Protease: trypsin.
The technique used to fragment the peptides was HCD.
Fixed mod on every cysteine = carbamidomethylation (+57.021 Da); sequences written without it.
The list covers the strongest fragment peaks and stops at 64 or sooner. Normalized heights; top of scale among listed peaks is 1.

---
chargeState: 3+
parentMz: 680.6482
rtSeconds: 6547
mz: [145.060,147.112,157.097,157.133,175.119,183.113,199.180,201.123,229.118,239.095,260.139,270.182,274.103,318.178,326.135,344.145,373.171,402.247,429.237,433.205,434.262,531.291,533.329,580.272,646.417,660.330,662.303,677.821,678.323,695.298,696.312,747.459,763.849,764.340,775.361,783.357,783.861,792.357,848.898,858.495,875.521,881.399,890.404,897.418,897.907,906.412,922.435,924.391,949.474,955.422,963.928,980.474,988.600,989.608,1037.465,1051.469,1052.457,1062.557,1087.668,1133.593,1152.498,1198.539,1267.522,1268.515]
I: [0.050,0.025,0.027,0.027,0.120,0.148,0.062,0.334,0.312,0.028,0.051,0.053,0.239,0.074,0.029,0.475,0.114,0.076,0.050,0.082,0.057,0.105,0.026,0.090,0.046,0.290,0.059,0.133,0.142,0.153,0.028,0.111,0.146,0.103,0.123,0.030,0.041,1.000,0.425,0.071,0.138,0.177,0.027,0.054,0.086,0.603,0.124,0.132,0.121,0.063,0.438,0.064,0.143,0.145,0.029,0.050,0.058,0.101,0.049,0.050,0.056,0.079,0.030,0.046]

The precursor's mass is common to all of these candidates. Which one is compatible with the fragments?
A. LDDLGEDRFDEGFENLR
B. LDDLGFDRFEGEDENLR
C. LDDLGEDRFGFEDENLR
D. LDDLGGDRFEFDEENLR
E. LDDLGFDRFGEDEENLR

LDDLGGDRFEFDEENLR, listed as D.

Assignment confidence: confident
Peak identities: 175.119 (y1); 402.247 (y3); 531.291 (y4); 660.330 (y5); 775.361 (y6); 922.435 (y7); 1051.469 (y8); 1198.539 (y9); 677.821 (y10++); 763.849 (y12++); 792.357 (y13++); 848.898 (y14++); 906.412 (y15++); 963.928 (y16++); 229.118 (b2); 344.145 (b3); 783.357 (y13-H2O++); 897.418 (y15-H2O++); 897.907 (y15-NH3++); 955.422 (y16-NH3++); 326.135 (b3-H2O); 201.123 (a2); 678.323 (y10++ iso1); 783.861 (y13-H2O++ iso1)